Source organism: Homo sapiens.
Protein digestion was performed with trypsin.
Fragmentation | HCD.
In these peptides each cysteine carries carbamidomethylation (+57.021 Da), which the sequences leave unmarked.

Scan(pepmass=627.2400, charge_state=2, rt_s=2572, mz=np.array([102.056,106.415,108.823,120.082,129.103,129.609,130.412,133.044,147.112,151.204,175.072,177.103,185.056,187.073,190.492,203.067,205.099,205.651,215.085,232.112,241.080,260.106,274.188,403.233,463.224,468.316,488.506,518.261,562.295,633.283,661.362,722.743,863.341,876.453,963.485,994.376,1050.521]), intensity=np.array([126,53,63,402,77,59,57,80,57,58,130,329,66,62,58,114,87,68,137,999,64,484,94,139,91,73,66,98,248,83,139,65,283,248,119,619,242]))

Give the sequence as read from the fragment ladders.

Precursor m/z 627.2400 at 2+ works out to 1252.465 Da neutral mass.

y-ion series, C-terminus onward, starting at 19.018 (water plus a proton):
y2 274.188: +255.170 = possibly R + V
y3 403.233: +129.045 = E
y4 518.261: +115.028 = maybe D
y5 633.283: +115.022 = D
y7 863.341: +230.058 = maybe D + D
y8 994.376: +131.035 = M
The whole peptide (MH+) lies 259.10 above the last y ion, matching possibly C(+57.02) + V, or M + Q

These steps get as far as (259.10 Da)M(230.058 Da)D(115.028 Da)E(255.170 Da), leaving the gaps open.

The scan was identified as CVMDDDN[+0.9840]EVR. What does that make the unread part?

259.10: C[+57.0215]V, 259.099 by calculation
230.058: DD, 230.054 by calculation
115.028: N[+0.9840], 115.027 by calculation
255.170: VR, 255.170 by calculation
The whole peptide comes to 1252.470 Da, against 1252.465 measured.

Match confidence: 0.90
Explained peaks: E immonium (102.056), a1 (133.044), a2 (232.112), b2 (260.106), y2 (274.188), y3 (403.233), y4 (518.261), y5 (633.283), y7 (863.341), y8 (994.376)